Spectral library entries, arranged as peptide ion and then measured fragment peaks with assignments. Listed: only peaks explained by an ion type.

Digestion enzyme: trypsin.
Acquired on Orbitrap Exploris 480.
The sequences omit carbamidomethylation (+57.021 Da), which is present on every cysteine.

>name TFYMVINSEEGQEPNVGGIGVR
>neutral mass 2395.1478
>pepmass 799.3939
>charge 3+
       mz    I(rel)       ion
=============================
  120.081        58 immonium F
  136.076         9 immonium Y
  175.119         6        y1
  221.129        14        a2
  249.124        11        b2
  331.209         5        y3
  394.178         4     b3-18
  412.187        13        b3
  490.270         5 y10-18(2+)
  501.315         4        y5
  543.228         6        b4
  558.336        29        y6
  642.296         6        b5
  657.404        10        y7
  771.449        10        y8
  851.480         5     y9-17
  868.499       100        y9
  997.543        15       y10
 1182.624         8       y12
 1311.667         4       y13
$$$$
Chance of being right: 99%

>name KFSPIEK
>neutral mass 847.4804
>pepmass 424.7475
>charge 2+
       mz    I(rel)       ion
=============================
  120.081        14 immonium F
  129.102       100     y1-18
  130.086        25     y1-17
  147.113        32        y1
  183.149        10 internal PI-28
  185.092         4 internal SP
  211.144        10 internal PI
  235.108         2 internal FS
  258.145        25     y2-18
  258.160         3     b2-18
  259.145         3     b2-17
  276.155        23        y2
  276.171         4        b2
  280.165         4 internal SPI-18
  298.176         7 internal SPI
  335.209         5        a3
  340.187        17 internal PIE
  346.176         5     b3-17
  363.203         7        b3
  389.240         6        y3
  427.218        12 internal SPIE
  443.229         2     b4-17
  445.246         4 internal FSPI
  460.252         5        b4
  468.281         6     y4-18
  486.292        55        y4
  555.317         9     y5-18
  573.324        61        y5
  674.386         3        a6
  685.359         3     b6-17
  702.381        17        b6
  720.392        96        y6
  848.487        27 precursor
$$$$
Chance of being right: 99%

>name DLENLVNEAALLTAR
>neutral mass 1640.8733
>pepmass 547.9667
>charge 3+
       mz    I(rel)       ion
=============================
  175.119        48        y1
  201.124       100        a2
  229.119        25        b2
  298.214        12 internal ALL
  347.204        31        y3
  460.287        81        y4
  573.369        79        y5
  585.292        36        b5
  644.410        99        y6
  715.441        34        y7
  844.490        21        y8
  958.531        26        y9
 1057.599        22       y10
$$$$
Chance of being right: 99%